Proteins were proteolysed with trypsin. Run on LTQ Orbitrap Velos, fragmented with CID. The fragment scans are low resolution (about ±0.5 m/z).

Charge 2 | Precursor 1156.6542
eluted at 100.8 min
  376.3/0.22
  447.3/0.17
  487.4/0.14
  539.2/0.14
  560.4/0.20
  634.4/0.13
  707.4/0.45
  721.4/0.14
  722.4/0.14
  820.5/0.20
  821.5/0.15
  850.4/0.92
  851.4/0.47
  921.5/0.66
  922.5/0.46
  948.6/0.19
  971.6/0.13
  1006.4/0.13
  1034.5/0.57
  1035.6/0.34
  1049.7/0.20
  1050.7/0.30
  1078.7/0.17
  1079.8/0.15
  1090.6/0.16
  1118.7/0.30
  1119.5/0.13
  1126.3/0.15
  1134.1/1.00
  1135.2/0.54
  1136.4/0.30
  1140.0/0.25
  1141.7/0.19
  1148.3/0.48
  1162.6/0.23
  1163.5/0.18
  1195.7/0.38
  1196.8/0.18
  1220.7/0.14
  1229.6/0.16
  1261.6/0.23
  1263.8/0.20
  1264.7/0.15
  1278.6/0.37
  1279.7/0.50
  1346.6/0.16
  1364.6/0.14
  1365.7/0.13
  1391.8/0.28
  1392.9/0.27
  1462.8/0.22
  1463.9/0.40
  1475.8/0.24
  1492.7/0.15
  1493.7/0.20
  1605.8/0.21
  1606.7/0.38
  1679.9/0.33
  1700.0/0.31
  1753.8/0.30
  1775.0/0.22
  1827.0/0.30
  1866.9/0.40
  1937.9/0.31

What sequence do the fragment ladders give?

Given a precursor m/z of 1156.6542 and a charge of 2+, the neutral mass equals 2311.294 Da.

y series, C-terminal end first, starting from the mass of water plus a proton (19.018):
y1 376.3: +357.3 = K(+229.16)
y2 447.3: +71.0 = A
y3 560.4: +113.1 = L/I
y4 707.4: +147.0 = F
y5 820.5: +113.1 = L/I
y6 948.6: +128.1 = Q
y7 1049.7: +101.1 = T
y9 1278.6: +228.9 = maybe D + N, or Q + T; order not shown
y10 1391.8: +113.2 = L/I
y11 1462.8: +71.0 = A
Subtracting the last y ion from MH+: 849.5 = a gap, not read here

b ions in order from the N-terminus, measured from a proton (1.007):
b2 487.4: +486.4 = maybe A + W, or E + Q, or R + T, after taking off the terminal +229.16; order not shown
b3 634.4: +147.0 = F
b4 721.4: +87.0 = S
b5 850.4: +129.0 = E
b6 921.5: +71.1 = A
b7 1034.5: +113.0 = L/I
b8 1162.6: +128.1 = Q
b10 1364.6: +202.0 = maybe A + M, or D + S, or T + T; order not shown
b11 1492.7: +128.1 = Q
b12 1605.8: +113.1 = L/I

Between the cleavages of b 1162.6 and y 1049.7, by the precursor mass: 101.0 = T

These singly charged ions give only part of the sequence: <gap 486.4>FSEALQTTQLFLAK(tmt). Each L may be isoleucine.

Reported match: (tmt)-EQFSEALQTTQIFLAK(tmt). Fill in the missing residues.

486.4 Da is (tmt)-EQ, whose residues add up to 486.264.
Calculated mass 2311.283 Da; observed 2311.294 Da.

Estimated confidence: 99%
What each peak is:
y1+ 376.3
y2+ 447.3
b2+ 487.4
y3+ 560.4
b3+ 634.4
y4+ 707.4
b4+ 721.4
y5+ 820.5
b5+ 850.4
b5+ iso1 851.4
b6+ 921.5
b6+ iso1 922.5
y6+ 948.6
a7+ 1006.4
b7+ 1034.5
b7+ iso1 1035.6
y7+ 1049.7
b8+ 1162.6
b8+ iso1 1163.5
y9+ 1278.6
b10-H2O+ 1346.6
b10+ 1364.6
b10+ iso1 1365.7
y10+ 1391.8
y10+ iso1 1392.9
y11+ 1462.8
b11+ 1492.7
b12+ 1605.8